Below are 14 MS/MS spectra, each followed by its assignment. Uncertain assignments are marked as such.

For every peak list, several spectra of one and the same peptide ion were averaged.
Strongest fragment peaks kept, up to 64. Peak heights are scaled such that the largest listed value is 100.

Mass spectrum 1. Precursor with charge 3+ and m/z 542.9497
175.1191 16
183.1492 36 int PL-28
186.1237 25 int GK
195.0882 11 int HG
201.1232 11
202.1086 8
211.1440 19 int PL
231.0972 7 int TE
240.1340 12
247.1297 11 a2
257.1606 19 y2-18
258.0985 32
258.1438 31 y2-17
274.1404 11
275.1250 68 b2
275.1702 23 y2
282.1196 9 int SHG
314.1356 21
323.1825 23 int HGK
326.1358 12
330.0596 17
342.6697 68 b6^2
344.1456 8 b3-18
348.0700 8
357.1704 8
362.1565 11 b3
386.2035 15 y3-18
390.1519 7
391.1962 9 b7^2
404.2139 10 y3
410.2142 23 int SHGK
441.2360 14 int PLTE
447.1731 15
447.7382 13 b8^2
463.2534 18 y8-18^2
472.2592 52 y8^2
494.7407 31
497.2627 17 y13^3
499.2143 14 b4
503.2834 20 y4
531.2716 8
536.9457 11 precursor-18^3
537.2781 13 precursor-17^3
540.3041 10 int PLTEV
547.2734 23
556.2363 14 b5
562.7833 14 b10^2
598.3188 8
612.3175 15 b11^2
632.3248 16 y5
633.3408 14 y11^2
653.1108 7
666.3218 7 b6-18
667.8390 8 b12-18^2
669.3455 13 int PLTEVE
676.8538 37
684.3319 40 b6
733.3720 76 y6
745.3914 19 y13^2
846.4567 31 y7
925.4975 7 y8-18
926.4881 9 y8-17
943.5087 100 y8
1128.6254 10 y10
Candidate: HHSHGKPLTEVEQK
How sure: near certain
Modifications: none; Source protein: Metal-binding protein ZinT (zinT, P76344)

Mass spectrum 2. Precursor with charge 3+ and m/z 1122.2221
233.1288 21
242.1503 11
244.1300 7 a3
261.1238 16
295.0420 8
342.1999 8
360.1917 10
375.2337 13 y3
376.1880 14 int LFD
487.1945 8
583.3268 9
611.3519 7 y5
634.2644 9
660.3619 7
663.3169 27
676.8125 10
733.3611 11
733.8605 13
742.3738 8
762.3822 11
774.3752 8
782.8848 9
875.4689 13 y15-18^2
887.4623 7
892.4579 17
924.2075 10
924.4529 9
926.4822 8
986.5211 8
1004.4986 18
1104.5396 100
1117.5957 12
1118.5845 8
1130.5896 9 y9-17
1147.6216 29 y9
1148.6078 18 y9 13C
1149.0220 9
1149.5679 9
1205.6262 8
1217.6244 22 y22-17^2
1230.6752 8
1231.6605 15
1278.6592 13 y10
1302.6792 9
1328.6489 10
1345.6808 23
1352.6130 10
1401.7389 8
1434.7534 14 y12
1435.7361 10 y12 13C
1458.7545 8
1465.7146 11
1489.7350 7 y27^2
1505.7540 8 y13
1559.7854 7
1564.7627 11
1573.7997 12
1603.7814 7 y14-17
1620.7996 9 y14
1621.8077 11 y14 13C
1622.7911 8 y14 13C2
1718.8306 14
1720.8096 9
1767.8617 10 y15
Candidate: GVN[+0.9840]DNAQTLANLSNALFDAGVMPYYLHVLDK
How sure: long shot
Competing matches: GVNDN[+0.9840]AQTLANLSNALFDAGVMPYYLHVLDK, long shot; GVNDNAQTLAN[+0.9840]LSNALFDAGVMPYYLHVLDK, long shot; GVNDNAQTLANLSN[+0.9840]ALFDAGVMPYYLHVLDK, long shot

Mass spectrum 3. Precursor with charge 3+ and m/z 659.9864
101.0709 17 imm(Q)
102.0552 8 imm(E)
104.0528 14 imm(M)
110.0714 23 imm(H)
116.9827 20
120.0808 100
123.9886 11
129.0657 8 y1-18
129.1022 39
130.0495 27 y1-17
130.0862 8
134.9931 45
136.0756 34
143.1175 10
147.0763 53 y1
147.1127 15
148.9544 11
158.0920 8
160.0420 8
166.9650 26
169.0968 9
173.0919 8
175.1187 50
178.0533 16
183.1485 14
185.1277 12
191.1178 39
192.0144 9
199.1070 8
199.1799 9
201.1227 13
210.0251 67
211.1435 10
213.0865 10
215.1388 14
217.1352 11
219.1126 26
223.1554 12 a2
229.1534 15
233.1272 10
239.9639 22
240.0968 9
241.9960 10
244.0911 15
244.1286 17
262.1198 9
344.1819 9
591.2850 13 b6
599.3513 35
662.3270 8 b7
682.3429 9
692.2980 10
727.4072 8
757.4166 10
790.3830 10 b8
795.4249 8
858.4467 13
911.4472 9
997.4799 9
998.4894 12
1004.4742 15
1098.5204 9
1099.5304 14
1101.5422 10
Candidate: HIGPDAAQQQEMLNAVGAQ
How sure: toss-up

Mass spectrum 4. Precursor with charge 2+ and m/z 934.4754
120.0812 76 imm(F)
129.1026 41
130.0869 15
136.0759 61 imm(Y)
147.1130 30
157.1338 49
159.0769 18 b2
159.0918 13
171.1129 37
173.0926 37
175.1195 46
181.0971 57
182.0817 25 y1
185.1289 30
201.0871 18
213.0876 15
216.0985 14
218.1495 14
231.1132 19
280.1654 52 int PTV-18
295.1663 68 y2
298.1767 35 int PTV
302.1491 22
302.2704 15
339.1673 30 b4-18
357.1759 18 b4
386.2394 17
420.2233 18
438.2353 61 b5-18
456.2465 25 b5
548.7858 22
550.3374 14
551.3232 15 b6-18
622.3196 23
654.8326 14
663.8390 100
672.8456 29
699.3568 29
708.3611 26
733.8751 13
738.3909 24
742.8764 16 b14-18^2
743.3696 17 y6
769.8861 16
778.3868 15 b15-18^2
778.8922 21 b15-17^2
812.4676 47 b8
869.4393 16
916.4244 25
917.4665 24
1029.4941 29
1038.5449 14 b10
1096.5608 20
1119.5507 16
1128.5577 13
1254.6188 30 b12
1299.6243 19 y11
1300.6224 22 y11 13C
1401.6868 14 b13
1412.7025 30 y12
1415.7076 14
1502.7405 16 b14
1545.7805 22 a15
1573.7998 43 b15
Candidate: GTPTVISRPESEFTAIY
How sure: near certain
Modifications: none; Source protein: Iron-sulfur cluster carrier protein (mrp, P0AF08)

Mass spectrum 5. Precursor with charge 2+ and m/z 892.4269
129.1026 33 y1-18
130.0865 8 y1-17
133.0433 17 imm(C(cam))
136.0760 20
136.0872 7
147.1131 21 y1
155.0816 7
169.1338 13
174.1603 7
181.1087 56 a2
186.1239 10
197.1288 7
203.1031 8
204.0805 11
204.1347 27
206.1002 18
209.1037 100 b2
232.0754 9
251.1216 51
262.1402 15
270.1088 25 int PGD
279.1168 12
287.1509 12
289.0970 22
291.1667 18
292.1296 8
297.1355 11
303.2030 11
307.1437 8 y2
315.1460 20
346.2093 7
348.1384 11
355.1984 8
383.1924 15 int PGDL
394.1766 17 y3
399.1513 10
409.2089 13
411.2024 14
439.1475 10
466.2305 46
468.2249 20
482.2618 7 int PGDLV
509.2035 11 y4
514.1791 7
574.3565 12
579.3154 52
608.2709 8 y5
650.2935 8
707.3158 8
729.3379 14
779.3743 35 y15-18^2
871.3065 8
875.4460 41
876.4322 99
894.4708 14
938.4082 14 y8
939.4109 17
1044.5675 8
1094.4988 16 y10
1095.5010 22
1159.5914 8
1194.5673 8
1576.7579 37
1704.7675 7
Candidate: HAPGDLVGVGC[+57.0215]IVDSC[+57.0215]K
How sure: near certain
Modifications: carbamidomethylation on C11 and carbamidomethylation on C16

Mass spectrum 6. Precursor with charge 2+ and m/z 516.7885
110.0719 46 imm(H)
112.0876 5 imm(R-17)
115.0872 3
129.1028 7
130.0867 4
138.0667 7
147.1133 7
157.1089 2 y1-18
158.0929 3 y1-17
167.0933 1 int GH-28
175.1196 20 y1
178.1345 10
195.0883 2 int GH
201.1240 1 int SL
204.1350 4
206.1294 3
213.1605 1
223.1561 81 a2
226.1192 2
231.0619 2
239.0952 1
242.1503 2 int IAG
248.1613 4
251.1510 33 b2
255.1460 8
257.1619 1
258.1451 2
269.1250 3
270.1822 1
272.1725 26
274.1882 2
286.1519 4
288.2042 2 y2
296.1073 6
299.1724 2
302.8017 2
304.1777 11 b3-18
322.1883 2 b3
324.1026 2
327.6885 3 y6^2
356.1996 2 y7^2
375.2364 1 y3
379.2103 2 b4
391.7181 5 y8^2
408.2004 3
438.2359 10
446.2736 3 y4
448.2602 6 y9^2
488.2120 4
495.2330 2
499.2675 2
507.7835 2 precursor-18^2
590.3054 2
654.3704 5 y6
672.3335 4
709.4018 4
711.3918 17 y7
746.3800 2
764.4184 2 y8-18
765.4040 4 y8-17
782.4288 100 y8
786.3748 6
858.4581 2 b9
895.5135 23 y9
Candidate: HIAGHAASLR
How sure: near certain
Modifications: none; Source protein: Propionate kinase (tdcD, P11868)

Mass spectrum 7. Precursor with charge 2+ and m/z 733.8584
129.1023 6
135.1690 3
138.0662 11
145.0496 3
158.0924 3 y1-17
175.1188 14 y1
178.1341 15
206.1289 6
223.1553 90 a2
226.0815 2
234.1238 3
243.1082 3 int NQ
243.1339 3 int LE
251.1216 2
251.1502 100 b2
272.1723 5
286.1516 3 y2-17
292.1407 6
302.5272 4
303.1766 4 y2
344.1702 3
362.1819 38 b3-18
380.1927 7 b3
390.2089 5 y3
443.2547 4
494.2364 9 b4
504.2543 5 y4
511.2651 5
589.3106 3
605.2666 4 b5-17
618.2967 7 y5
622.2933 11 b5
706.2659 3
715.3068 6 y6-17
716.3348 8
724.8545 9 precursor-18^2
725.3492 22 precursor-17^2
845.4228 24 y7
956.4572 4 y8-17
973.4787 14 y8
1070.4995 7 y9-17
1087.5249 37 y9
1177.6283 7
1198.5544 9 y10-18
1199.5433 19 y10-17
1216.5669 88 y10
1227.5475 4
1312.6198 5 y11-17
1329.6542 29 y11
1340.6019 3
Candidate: HLENQINNNSQR
How sure: near certain
Modifications: none; Source protein: Uncharacterized protein YhhA (yhhA, P0ADX7)

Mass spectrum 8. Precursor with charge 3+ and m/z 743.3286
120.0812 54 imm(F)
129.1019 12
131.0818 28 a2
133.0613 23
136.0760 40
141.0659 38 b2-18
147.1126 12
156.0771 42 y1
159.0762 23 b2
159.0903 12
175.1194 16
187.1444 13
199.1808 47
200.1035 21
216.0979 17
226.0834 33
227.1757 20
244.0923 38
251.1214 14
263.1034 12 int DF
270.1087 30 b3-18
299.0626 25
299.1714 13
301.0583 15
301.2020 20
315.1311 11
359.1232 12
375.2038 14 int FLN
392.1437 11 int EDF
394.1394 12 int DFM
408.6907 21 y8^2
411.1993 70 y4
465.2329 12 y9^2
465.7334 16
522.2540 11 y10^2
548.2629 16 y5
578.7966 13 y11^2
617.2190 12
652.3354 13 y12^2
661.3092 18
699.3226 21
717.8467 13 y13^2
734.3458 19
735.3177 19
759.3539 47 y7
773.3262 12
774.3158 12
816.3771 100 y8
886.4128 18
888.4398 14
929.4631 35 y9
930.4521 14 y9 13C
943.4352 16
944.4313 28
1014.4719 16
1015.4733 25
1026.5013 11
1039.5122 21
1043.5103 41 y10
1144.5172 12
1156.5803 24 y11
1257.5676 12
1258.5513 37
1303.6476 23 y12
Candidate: GTEN[+0.9840]EDFMFLNLGPNHPSAH
How sure: near certain
Modifications: deamidation on N4; Source protein: NADH-quinone oxidoreductase subunit C/D (nuoC, P33599)

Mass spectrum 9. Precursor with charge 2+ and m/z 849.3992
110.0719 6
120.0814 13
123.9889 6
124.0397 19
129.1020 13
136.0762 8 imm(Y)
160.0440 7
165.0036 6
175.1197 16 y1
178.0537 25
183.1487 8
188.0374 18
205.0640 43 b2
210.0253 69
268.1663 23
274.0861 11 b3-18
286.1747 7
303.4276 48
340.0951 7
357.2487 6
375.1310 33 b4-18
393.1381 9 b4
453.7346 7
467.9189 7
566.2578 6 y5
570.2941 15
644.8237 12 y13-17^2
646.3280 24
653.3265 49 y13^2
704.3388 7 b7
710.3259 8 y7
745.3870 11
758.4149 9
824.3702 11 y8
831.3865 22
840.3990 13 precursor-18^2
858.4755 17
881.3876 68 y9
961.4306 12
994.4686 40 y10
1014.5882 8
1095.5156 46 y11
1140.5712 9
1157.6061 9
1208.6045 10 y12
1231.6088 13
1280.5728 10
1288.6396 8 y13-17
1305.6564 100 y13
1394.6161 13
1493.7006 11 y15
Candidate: GM[+15.9949]STPLTLGNGSGNGYR
How sure: near certain
Modifications: oxidation on M2

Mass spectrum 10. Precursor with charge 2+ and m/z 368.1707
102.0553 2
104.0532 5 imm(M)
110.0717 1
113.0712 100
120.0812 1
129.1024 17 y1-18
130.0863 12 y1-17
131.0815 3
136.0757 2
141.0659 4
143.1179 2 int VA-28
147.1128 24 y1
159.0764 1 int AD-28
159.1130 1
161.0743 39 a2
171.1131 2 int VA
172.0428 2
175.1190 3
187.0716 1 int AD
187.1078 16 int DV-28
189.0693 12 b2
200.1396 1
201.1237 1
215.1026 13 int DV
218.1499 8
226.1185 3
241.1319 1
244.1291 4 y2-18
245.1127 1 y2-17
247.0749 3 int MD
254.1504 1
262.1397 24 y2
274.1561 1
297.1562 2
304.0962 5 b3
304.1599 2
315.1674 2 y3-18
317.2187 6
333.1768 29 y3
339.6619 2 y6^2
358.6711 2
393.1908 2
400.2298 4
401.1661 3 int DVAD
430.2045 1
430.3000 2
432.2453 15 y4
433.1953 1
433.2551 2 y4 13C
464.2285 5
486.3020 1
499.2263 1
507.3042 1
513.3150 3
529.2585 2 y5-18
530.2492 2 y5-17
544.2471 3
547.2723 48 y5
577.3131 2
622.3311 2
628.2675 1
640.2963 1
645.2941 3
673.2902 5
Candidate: GMDVADK
How sure: near certain
Modifications: none; Source protein: Peptidyl-prolyl cis-trans isomerase A (ppiA, P0AFL3)

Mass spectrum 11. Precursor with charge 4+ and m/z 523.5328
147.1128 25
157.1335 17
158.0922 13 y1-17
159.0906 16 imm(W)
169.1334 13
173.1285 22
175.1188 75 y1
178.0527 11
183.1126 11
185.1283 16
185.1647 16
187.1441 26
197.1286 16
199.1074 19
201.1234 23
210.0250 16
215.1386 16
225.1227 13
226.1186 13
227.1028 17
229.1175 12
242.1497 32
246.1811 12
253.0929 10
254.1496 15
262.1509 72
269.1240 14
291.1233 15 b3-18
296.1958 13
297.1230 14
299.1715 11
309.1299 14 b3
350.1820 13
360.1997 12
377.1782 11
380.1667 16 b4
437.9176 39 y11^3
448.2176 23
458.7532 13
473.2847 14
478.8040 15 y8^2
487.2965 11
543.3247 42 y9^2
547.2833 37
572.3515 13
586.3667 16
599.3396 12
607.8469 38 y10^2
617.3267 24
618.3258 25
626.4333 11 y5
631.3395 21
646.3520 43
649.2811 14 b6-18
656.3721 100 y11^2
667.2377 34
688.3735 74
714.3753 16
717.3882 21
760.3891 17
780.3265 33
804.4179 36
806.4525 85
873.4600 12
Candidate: GNHAWTLPEESSRPIIKR
How sure: very likely
Modifications: none; Source protein: 1-deoxyxylulose-5-phosphate synthase YajO (yajO, P77735)

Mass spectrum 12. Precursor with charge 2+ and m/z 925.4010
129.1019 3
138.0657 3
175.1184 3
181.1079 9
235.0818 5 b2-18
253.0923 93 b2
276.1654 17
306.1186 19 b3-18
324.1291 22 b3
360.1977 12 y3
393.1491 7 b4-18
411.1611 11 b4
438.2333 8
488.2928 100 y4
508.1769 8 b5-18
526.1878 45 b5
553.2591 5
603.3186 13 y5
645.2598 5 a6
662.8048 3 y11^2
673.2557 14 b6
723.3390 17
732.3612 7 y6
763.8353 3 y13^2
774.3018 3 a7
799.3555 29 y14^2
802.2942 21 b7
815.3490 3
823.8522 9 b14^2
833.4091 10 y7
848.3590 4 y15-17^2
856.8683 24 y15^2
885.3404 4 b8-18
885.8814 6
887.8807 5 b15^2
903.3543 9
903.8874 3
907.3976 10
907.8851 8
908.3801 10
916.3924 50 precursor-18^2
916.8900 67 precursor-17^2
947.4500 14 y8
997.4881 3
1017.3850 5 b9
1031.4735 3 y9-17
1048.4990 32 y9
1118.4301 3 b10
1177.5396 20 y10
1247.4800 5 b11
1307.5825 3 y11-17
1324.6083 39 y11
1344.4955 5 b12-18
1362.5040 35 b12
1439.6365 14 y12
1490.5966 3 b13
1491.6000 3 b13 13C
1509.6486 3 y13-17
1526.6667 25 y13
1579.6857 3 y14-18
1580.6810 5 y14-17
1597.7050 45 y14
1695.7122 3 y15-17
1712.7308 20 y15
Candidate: HDASDFETNTEDKRQG
How sure: near certain
Modifications: none; Source protein: Disulfide-bond oxidoreductase YghU (yghU, Q46845)

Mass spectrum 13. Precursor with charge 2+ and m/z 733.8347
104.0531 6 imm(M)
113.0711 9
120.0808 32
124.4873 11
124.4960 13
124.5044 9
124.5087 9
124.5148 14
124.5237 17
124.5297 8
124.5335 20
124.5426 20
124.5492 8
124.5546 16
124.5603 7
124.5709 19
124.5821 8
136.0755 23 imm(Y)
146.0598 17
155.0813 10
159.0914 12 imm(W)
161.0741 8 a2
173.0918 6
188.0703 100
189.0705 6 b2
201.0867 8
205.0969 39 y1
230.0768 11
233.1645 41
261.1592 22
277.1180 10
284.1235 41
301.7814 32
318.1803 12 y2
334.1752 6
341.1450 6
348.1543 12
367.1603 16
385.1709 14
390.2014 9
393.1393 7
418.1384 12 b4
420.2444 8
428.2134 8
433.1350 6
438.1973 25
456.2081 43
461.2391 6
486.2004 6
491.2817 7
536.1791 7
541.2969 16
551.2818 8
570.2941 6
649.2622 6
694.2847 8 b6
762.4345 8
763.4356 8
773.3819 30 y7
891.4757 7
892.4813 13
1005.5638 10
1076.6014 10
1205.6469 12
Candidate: GMNDYLPGETAIW
How sure: very likely
Modifications: none; Source protein: Histidine--tRNA ligase (hisS, P60906)

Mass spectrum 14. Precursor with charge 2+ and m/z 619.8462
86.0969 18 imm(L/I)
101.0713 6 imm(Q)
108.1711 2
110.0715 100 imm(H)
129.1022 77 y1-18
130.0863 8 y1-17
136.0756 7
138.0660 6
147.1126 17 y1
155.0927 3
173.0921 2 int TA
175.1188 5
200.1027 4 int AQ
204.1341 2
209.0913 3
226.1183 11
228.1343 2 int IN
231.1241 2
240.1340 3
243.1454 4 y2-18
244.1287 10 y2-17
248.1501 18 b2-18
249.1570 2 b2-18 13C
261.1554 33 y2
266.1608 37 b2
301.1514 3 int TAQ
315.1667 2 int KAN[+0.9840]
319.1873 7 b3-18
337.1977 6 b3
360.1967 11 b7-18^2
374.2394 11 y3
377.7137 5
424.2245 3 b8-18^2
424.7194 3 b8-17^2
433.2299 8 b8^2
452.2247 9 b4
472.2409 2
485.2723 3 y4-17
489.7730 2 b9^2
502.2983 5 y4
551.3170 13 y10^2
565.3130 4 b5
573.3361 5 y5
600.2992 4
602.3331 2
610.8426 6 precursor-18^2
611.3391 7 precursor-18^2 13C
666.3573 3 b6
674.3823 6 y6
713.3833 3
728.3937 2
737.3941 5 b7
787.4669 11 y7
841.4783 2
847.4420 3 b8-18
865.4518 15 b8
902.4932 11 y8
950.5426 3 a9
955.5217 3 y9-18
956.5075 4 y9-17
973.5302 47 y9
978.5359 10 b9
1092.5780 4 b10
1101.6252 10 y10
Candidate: HKAN[+0.9840]LTAQINK
How sure: near certain
Modifications: deamidation on N4; Source protein: Small ribosomal subunit protein bS20 (rpsT, P0A7U7)

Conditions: Sampled organism(s): Escherichia coli. How were the ions fragmented? By HCD.